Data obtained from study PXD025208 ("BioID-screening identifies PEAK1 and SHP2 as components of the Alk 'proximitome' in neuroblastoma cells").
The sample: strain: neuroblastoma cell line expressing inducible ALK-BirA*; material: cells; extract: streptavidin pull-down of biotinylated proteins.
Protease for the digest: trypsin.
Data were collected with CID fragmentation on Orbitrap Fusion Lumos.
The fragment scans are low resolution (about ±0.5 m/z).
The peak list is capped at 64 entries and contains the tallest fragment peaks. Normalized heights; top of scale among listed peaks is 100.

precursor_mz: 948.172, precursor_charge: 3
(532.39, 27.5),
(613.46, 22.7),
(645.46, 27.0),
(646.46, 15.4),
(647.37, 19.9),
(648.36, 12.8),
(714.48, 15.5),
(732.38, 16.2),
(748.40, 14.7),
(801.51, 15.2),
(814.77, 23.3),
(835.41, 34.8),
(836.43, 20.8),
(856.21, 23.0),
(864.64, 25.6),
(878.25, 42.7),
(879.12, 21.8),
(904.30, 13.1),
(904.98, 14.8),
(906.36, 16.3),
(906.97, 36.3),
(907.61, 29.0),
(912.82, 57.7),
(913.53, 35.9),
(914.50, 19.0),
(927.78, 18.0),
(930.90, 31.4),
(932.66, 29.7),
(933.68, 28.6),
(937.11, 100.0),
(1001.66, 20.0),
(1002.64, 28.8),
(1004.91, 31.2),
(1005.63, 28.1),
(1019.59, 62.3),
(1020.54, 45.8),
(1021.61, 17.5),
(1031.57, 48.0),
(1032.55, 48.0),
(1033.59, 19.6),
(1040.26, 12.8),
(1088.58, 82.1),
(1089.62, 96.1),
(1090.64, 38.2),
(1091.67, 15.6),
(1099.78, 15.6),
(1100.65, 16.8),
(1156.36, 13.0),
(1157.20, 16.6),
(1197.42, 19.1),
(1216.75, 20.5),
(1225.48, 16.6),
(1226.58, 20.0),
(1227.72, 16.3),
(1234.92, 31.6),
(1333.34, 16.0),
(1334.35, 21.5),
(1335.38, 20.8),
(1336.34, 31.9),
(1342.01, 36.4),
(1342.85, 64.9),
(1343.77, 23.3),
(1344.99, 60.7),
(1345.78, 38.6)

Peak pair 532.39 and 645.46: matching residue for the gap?
Delta = 113.07; match: leucine or isoleucine (L/I) (residue mass 113.08).

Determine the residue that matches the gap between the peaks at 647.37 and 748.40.
The interval measures 101.03 and matches threonine (T), residue mass 101.05.

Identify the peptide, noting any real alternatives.
1. (+304.21)-AGVLSSLSPVNSSNHGPVSTGSLTNR	very high, 99%

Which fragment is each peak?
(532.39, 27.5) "b3",
(613.46, 22.7) "y12^2",
(645.46, 27.0) "b4",
(646.46, 15.4) "unknown",
(647.37, 19.9) "y6",
(648.36, 12.8) "unknown",
(714.48, 15.5) "unknown",
(732.38, 16.2) "b5",
(748.40, 14.7) "y7",
(801.51, 15.2) "b6-18",
(814.77, 23.3) "unknown",
(835.41, 34.8) "y8",
(836.43, 20.8) "y8 13C",
(856.21, 23.0) "unknown",
(864.64, 25.6) "unknown",
(878.25, 42.7) "b15^2",
(879.12, 21.8) "unknown",
(904.30, 13.1) "unknown",
(904.98, 14.8) "unknown",
(906.36, 16.3) "unknown",
(906.97, 36.3) "b16^2",
(907.61, 29.0) "unknown",
(912.82, 57.7) "y18^2",
(913.53, 35.9) "unknown",
(914.50, 19.0) "unknown",
(927.78, 18.0) "unknown",
(930.90, 31.4) "unknown",
(932.66, 29.7) "b7",
(933.68, 28.6) "unknown",
(937.11, 100.0) "unknown",
(1001.66, 20.0) "b8-18",
(1002.64, 28.8) "unknown",
(1004.91, 31.2) "b18^2",
(1005.63, 28.1) "unknown",
(1019.59, 62.3) "b8",
(1020.54, 45.8) "b8 13C",
(1021.61, 17.5) "unknown",
(1031.57, 48.0) "y10",
(1032.55, 48.0) "unknown",
(1033.59, 19.6) "unknown",
(1040.26, 12.8) "unknown",
(1088.58, 82.1) "y11",
(1089.62, 96.1) "b20-18^2",
(1090.64, 38.2) "unknown",
(1091.67, 15.6) "unknown",
(1099.78, 15.6) "y22^2",
(1100.65, 16.8) "unknown",
(1156.36, 13.0) "y23^2",
(1157.20, 16.6) "unknown",
(1197.42, 19.1) "unknown",
(1216.75, 20.5) "unknown",
(1225.48, 16.6) "unknown",
(1226.58, 20.0) "unknown",
(1227.72, 16.3) "unknown",
(1234.92, 31.6) "unknown",
(1333.34, 16.0) "unknown",
(1334.35, 21.5) "unknown",
(1335.38, 20.8) "unknown",
(1336.34, 31.9) "unknown",
(1342.01, 36.4) "unknown",
(1342.85, 64.9) "unknown",
(1343.77, 23.3) "unknown",
(1344.99, 60.7) "unknown",
(1345.78, 38.6) "unknown"

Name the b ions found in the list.
b3, b4, b5, b7, b8, b15, b16 and b18.

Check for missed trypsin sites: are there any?
Count: 0.

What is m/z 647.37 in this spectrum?
Peak at m/z 647.37, assigned y6: the last 6 residues (GSLTNR), charge 1+.

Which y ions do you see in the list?
y6, y7, y8, y10, y11, y12, y18, y22 and y23.